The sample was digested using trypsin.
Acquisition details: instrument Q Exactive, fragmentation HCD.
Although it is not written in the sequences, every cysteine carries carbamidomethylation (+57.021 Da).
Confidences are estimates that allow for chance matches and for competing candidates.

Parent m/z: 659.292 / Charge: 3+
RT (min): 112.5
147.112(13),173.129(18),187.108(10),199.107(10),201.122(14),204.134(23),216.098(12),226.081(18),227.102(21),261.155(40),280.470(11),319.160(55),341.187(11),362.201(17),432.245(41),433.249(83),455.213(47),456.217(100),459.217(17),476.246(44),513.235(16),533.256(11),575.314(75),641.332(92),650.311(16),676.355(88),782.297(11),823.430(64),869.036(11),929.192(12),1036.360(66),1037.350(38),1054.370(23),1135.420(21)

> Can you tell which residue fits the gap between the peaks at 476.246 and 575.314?
Observed 99.068, residue mass 99.068, matched to valine (V).

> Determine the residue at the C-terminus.
The residue is lysine (K).

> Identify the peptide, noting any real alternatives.
ENDENHEADVFTVNTNK
Confidence: 99%

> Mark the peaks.
147.11 (y1), 173.13 (int. TV-CO), 201.12 (int. TV), 216.10 (a2), 226.08 (b2-H2O), 261.16 (y2), 362.20 (y3), 459.22 (y4-NH3), 476.25 (y4), 575.31 (y5), 676.36 (y6), 823.43 (y7), 1036.36 (b9-H2O), 1037.35 (b9-NH3), 1054.37 (b9), 1135.42 (b10-H2O)

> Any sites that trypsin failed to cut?
No missed cleavages.